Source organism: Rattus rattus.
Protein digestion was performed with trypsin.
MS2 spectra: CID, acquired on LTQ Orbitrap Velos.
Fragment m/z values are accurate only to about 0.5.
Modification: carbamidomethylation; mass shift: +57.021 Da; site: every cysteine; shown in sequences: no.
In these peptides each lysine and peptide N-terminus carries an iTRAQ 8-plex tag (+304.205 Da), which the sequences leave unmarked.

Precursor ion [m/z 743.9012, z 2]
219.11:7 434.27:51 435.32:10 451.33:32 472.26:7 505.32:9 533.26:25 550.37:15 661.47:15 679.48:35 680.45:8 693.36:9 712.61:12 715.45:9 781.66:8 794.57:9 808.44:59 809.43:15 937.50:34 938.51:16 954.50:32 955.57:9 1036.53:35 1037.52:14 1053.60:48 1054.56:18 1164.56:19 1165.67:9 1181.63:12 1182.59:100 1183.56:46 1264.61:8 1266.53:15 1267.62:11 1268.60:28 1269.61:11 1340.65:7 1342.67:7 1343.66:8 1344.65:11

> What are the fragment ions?
y1 451.33
y2 550.37
y3 679.48
y4 794.57
y5 954.50
y6 1053.60
b1 434.27
b2 533.26
b3 693.36
b4 808.44
b5 937.50
b6 1036.53
y3-H2O 661.47
a2 505.32
b1 iso1 435.32
y3 iso1 680.45
b4 iso1 809.43
b5 iso1 938.51
y5 iso1 955.57
b6 iso1 1037.52
y6 iso1 1054.56

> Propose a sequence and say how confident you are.
EVCDEVK
Estimated probability: 0.99
Runners-up: none close